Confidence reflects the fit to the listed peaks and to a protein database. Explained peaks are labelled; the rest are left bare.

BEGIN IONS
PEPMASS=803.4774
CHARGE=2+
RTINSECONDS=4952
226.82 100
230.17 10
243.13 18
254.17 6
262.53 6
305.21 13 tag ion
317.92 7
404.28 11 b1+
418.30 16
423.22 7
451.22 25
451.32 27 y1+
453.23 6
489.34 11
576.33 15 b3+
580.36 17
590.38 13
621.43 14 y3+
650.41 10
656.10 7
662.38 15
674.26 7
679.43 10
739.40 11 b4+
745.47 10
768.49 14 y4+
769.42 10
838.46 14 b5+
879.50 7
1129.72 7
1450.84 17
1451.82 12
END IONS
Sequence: (+304.21)-VGDYVFGLK(+304.21) - 99%
PTMs: a TMTpro tag on the N-terminus and a TMTpro tag on K9; Molecular formula: C64[13C]14H122N12[15N]4O19; Mass error: -1.3 ppm; Share of listed intensity explained: 25%; Cleavages seen: 6 of 8; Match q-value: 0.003; Observed mass: 1604.940 Da

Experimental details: Digestion protease: trypsin. Measurements were performed with Orbitrap Fusion Lumos as the instrument.